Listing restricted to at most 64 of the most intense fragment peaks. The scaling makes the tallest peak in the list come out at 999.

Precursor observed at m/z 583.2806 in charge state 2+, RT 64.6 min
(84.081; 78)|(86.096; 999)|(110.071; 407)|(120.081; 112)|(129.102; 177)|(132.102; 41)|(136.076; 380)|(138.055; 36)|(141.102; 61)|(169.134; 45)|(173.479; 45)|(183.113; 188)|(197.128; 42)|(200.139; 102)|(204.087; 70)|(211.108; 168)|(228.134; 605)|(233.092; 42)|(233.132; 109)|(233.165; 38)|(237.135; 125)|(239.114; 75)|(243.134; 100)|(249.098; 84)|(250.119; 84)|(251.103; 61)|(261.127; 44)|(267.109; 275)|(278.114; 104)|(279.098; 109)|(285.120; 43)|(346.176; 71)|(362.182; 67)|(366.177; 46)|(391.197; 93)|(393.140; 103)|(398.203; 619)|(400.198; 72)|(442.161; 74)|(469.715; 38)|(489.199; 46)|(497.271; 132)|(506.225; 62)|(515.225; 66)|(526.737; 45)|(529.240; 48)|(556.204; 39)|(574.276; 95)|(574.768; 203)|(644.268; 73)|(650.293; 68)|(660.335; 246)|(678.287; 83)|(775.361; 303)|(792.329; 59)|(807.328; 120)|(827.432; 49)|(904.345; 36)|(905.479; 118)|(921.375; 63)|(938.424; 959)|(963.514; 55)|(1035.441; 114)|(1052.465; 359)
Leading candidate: INYDYVHEL
Chance of being right: 0.99
Could also be: none
Modified residues: none
Elemental formula: C54H76N12O17
Mass error: +1.3 ppm
From protein: Zinc finger CCCH domain-containing protein 13 (ZC3H13, Q5T200)
Location: 156-164
Observed mass: 1164.547 Da
Fragment ions:
y1 132.10
y3 398.20
y4 497.27
y5 660.34
y6 775.36
y7 938.42
y7^2 469.72
y8 1052.47
y8^2 526.74
b2 228.13
b3 391.20
b4 506.23
y2-H2O 243.13
y8-NH3 1035.44
b2-NH3 211.11
b4-NH3 489.20
a2 200.14
parent-H2O^2 574.28
parent-NH3^2 574.77
int VH 237.14
int HE-CO 239.11
int HE-H2O 249.10
int NY-CO 250.12
int YD-CO 251.10
int HE 267.11
int NY 278.11
int YD 279.10
int VHE 366.18
int NYD 393.14
int YVH 400.20
int YDY 442.16
int DYVH 515.23
int YVHE 529.24
int NYDY 556.20
Imm-L/I 86.10
Imm-H 110.07
Imm-Y 136.08

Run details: Organism(s): Homo sapiens. Sample conditions: run type: fraction series; strain: SK-N-MC expressing HLA-A*02:01; material: cells; health: Ewing sarcoma; treatment: interferon gamma; dose: 100 IU/mL; time: 24 h; extract: HLA class I peptides (bb7.2 immunoprecipitation); fraction: 1. These peptides were analyzed without prior protease digestion. The peptide ions were fragmented by HCD; the mass spectrometer was Orbitrap Fusion.